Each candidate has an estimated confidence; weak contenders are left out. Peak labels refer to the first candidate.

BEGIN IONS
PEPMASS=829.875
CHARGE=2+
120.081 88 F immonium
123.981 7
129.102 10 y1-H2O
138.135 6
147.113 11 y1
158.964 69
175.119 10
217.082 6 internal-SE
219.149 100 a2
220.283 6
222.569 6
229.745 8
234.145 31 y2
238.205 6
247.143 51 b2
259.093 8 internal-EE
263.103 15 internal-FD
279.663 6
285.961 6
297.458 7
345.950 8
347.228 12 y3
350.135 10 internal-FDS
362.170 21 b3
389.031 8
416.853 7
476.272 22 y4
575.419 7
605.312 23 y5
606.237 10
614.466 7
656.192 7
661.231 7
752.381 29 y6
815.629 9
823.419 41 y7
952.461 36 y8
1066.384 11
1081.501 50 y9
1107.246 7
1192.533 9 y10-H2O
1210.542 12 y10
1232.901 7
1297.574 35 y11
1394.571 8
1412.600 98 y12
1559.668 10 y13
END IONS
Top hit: VFDSEEEAFEEISK, near certain, 99%
Elemental formula: C73H107N15O29
Calculated monoisotopic mass: 1657.7359 Da
Bonds covered: 13 of 13
Order taken from the database: none

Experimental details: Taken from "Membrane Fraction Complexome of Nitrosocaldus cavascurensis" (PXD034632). Sample from Candidatus Nitrosocaldus cavascurensis. Sample conditions: material: cell membrane fraction; medium: freshwater medium with 1 mM ammonium chloride and 1 mM pyruvate; setting: bioreactor batch culture at 68 °C, pH 7.0; extract: n-dodecyl-beta-D-maltoside solubilized membrane proteins, blue-native PAGE gel bands. Cleavage enzyme: trypsin. Tandem mass spectra were obtained on Q Exactive HF. The software merged each recognised isotope cluster into one peak at charge 1.